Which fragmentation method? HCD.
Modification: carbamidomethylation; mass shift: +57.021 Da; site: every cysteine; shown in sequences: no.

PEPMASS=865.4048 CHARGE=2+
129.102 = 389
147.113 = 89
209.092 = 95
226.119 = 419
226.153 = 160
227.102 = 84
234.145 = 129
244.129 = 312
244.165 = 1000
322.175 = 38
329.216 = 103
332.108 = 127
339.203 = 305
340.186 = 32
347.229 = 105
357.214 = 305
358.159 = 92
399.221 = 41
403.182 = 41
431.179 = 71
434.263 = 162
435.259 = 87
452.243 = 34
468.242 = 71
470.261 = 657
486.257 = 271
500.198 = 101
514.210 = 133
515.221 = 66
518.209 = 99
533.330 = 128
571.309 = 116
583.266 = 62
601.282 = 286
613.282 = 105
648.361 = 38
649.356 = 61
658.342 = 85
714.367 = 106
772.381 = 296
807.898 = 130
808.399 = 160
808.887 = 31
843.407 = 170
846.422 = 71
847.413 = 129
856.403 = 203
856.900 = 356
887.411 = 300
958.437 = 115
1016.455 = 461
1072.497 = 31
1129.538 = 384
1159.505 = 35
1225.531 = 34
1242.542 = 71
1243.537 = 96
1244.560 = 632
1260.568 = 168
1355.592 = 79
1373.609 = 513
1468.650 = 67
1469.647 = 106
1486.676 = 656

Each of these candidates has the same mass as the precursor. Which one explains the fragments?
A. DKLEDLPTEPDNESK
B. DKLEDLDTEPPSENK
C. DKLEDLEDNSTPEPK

DKLEDLEDNSTPEPK, listed as C. In terms of matched b and y ions, the counts are 13 for A, 13 for B and 21 for C.

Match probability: 90%
Fragment ions: 244.165 [y2], 470.261 [y4], 1244.560 [y11], 1373.609 [y12], 1016.455 [y9], 226.119 [b2-H2O], 129.102 [y1-H2O], 1129.538 [y10], 856.900 [precursor-NH3++], 244.129 [b2], 357.214 [b3], 339.203 [b3-H2O], 887.411 [y8], 772.381 [y7], 601.282 [b5], 486.257 [b4], 856.403 [precursor-H2O++], 843.407 [b7], 1260.568 [b11], 226.153 [y2-H2O], 808.399 [y14++ M+1], 807.898 [y14++], 571.309 [y5], 958.437 [b8], 714.367 [b6], 1469.647 [b13-H2O M+1], 329.216 [a3], 1243.537 [b11-NH3], 358.159 [int. LED], 147.113 [y1], 658.342 [y6], 227.102 [b2-NH3], 1355.592 [y12-H2O], 468.242 [b4-H2O], 1242.542 [b11-H2O], 1468.650 [b13-H2O], 1159.505 [b10], 340.186 [b3-NH3]